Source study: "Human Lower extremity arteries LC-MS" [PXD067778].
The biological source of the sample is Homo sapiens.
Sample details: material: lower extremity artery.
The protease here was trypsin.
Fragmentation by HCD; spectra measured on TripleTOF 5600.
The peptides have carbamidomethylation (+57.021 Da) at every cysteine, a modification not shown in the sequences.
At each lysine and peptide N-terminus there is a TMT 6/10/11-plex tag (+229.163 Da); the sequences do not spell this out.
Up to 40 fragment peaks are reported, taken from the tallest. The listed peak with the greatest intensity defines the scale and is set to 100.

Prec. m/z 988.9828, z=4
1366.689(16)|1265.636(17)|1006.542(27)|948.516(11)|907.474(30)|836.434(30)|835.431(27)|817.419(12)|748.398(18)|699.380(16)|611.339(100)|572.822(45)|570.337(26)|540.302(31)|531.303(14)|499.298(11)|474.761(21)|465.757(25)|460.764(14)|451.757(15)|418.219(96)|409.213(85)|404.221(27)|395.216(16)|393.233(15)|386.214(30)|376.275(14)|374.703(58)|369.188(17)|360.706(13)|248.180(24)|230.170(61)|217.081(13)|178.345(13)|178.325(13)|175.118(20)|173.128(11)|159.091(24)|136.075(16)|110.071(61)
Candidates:
* YFAHSILTVSEEEWNTGETYTCVVAHEALPNR (99%)
Chemical formula: C173[13C]4H263N44[15N]O56S | Monoisotopic mass: 3951.8941 Da | Mass error: +2.0 ppm | Explained intensity: 86% | Cleavages seen: 17 of 31 | Protein's organism: Homo sapiens | Precursor neutral mass: 3951.902 Da | Order taken from the database: T8-Y20, C22-V23, P30-N31
Labelled peaks:
611.339 b3
418.219 b5^2
409.213 b5-H2O^2
110.071 imm H
230.170 cleaved tag
374.703 b4^2
572.822 b8-H2O^2
540.302 b2
907.474 y8
836.434 y7
386.214 y3
835.431 b5
1006.542 y9
570.337 y5
465.757 b6-H2O^2
159.091 imm W
474.761 b6^2
175.118 y1
748.398 b4
1265.636 y11
369.188 y3-NH3
699.380 y6
1366.689 y12
136.075 imm Y
393.233 b1
531.303 b7^2
217.081 int SE
817.419 b5-H2O
499.298 y4
948.516 b6